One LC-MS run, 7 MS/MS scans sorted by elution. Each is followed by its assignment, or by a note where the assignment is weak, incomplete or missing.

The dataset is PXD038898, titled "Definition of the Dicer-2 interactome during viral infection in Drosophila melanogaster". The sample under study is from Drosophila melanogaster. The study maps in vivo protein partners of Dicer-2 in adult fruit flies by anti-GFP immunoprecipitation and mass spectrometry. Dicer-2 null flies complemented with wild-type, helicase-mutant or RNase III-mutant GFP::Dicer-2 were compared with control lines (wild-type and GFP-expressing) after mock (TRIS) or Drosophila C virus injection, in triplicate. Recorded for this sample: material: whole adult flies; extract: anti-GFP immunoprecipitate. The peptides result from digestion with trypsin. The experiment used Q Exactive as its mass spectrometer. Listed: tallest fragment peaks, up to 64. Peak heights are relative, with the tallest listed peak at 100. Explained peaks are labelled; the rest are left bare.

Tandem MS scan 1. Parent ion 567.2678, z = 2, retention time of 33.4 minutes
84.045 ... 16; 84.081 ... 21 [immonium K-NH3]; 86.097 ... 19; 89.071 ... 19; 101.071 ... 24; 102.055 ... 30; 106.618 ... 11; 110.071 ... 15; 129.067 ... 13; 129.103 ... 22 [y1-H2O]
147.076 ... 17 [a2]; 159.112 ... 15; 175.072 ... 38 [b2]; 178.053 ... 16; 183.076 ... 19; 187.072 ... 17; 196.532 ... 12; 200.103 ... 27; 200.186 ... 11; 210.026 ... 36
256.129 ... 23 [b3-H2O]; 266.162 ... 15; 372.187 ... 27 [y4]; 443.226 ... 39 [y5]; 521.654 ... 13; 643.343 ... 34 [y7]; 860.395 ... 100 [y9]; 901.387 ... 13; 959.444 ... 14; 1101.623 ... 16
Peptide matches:
1. SSVGC[Carbamidomethyl]TVAAN[Ammonia-loss]GK (0.40)

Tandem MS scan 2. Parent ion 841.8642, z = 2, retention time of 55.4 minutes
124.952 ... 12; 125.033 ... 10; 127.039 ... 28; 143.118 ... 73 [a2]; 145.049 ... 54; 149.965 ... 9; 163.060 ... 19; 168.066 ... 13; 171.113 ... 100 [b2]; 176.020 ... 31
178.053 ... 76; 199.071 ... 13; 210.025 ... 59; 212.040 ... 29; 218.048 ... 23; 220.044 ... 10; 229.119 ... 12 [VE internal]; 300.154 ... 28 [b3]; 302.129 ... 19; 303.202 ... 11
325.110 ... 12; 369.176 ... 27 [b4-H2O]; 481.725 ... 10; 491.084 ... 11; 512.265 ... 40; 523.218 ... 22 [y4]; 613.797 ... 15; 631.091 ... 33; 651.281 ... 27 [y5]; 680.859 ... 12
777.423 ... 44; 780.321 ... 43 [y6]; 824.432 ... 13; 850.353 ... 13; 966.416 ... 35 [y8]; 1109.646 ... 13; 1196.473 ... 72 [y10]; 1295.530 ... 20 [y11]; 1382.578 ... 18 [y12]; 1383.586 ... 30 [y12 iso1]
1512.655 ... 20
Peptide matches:
1. AVESVDDSVEQC[Carbamidomethyl]DTK as its M+1 isotope (0.99)
PTMs: carbamidomethylation on C12 | Cleavages seen: 8 of 14 | From protein: G patch domain-containing protein 4 (Dmel\CG15561, Q9V9Z8) | Protein positions: 204-218 | Stretches of unproven order: A1-V2, S8-V9, C12-K15

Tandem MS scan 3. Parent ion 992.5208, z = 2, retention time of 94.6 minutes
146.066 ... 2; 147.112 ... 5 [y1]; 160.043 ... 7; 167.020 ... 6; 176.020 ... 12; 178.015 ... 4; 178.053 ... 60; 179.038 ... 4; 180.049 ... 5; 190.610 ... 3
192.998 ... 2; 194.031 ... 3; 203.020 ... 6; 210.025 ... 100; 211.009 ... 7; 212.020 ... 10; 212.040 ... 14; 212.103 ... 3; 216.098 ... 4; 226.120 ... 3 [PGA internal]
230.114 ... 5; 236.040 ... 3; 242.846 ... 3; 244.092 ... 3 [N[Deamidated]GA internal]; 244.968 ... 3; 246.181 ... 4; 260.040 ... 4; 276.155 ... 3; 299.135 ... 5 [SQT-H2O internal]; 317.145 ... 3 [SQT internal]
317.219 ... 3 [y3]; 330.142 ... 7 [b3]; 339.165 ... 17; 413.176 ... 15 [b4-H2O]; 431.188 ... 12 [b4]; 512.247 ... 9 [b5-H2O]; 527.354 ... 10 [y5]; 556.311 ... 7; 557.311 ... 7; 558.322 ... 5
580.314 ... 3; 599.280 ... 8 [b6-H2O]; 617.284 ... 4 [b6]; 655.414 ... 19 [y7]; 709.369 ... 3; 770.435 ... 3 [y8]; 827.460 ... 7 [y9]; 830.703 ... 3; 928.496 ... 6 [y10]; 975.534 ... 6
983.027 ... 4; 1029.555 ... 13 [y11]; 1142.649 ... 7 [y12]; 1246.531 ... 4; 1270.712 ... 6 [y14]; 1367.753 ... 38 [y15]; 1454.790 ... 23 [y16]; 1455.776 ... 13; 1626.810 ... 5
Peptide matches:
1. NSQTVSPGAITTGN[Deamidated]GAPIGIK (0.99)
PTMs: deamidation on N14 | Cleavages seen: 14 of 20 | From protein: Catalase (Cat, P17336) | Protein positions: 16-36 | Stretches of unproven order: N1-Q3, G8-A9, G15-A16, P17-I18, G19-I20

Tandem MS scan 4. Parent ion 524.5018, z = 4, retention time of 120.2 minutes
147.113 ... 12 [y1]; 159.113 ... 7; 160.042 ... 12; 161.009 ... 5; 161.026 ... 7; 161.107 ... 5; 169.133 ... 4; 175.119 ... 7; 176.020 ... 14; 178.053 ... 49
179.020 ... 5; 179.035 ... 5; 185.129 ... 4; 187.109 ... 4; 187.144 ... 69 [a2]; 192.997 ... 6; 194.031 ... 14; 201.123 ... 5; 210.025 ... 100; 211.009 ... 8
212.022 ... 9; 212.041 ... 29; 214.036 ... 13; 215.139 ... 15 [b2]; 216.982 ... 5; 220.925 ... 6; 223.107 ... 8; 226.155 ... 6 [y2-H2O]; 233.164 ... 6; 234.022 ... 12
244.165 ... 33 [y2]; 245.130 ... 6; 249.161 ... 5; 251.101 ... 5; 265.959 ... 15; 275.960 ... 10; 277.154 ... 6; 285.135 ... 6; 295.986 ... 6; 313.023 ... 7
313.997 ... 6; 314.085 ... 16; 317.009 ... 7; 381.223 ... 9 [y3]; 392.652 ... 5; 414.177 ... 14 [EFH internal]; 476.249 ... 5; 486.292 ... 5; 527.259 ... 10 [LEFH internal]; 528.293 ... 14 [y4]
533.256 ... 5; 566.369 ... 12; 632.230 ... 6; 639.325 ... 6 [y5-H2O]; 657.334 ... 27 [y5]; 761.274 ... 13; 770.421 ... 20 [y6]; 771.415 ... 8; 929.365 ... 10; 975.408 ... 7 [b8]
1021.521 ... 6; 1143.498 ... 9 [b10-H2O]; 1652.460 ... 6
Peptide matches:
1. TLYDHTDEVSYLEFHPK as its M+1 isotope (0.99)
PTMs: none | Cleavages seen: 8 of 16 | From protein: Cleavage stimulation factor subunit 1 (CstF50, Q9V9V0) | Protein positions: 161-177 | Stretches of unproven order: T1-L2, Y3-E8, V9-Y11

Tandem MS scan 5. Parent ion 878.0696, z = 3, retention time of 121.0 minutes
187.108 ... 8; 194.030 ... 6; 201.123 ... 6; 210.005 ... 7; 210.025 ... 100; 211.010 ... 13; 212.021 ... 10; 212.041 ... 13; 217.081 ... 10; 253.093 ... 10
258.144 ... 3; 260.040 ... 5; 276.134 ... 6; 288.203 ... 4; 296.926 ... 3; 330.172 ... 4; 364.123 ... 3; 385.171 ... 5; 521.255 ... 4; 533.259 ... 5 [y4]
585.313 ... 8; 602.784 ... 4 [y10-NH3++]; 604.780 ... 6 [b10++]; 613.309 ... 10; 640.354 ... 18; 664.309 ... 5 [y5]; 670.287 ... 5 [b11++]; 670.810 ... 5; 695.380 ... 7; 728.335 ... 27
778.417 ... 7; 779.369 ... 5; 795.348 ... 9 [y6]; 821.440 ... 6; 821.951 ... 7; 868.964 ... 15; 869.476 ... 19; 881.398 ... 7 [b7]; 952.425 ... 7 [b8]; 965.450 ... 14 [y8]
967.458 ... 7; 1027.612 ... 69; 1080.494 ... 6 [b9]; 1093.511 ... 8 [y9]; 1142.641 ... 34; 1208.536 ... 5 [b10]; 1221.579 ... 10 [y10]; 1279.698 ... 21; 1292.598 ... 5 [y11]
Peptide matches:
1. IQHDQQMAQQMAQQGLMMTEQR as its M+1 isotope (0.99)
PTMs: none | Cleavages seen: 11 of 21 | Stretches of unproven order: I1-M7, G15-L16, T19-R22

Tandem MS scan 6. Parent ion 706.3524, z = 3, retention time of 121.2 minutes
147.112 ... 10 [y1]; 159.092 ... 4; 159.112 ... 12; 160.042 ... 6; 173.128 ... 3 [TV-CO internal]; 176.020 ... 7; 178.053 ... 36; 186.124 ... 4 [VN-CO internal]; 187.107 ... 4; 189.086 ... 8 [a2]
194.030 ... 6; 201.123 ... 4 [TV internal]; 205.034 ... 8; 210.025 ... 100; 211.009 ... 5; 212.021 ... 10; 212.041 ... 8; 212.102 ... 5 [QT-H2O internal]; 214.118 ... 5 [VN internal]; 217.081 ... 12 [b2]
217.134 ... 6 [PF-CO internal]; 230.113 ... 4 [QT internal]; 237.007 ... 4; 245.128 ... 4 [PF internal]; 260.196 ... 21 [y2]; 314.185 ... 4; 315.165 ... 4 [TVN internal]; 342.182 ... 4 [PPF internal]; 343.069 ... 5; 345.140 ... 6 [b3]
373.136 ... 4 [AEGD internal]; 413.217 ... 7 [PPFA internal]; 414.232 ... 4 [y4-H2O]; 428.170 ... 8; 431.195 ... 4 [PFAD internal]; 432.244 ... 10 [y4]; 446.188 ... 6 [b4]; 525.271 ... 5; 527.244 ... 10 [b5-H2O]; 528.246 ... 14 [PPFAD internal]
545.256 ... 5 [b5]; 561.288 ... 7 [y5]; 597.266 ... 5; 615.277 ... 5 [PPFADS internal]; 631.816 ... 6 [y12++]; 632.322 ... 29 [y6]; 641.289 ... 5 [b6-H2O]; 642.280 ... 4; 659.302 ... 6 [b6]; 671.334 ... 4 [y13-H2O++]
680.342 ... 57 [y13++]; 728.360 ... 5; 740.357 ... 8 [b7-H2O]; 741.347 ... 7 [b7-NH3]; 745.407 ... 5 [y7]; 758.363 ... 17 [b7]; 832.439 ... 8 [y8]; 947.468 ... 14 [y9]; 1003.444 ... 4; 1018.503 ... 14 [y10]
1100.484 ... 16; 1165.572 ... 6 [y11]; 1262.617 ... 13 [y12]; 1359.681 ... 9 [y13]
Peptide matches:
1. SEQTVNVPPFADSIAEGDIK (0.99)
PTMs: none | Cleavages seen: 17 of 19 | From protein: Dihydrolipoyllysine-residue succinyltransferase component of 2-oxoglutarate dehydrogenase complex, mitochondrial (Dlst, Q9VGQ1) | Protein positions: 75-94 | Stretches of unproven order: S1-E2, G17-D18

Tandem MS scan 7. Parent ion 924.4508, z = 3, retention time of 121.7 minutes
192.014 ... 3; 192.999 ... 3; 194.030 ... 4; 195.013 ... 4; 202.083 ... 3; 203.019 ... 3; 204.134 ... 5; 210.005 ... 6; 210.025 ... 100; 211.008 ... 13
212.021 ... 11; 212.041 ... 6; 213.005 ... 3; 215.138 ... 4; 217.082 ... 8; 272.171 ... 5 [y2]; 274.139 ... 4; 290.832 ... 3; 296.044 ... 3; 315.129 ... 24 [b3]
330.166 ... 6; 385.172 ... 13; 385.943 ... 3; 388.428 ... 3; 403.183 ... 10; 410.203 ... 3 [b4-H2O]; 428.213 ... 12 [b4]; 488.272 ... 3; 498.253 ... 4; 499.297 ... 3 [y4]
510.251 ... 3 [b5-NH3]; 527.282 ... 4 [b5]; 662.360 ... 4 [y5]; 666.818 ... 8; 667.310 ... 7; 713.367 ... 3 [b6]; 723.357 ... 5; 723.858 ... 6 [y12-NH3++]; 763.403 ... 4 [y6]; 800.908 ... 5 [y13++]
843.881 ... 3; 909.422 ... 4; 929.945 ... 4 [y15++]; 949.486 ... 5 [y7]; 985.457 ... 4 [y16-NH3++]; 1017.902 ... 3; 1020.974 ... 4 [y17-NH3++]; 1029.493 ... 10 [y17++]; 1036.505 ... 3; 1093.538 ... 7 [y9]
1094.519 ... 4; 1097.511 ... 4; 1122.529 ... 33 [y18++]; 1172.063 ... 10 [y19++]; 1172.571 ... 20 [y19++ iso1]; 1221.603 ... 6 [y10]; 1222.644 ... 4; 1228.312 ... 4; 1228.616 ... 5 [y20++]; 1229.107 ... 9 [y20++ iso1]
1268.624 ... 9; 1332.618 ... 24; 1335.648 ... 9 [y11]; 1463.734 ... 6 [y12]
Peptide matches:
1. NAELVWAQEEHKNQGSWTYVQPR as its M+1 isotope (0.99)
PTMs: none | Cleavages seen: 15 of 22 | From protein: 2-oxoglutarate dehydrogenase, mitochondrial (Ogdh1, A8JNU6) | Protein positions: 942-964 | Stretches of unproven order: N1-E3, A7-Q8, G15-S16, V20-Q21, P22-R23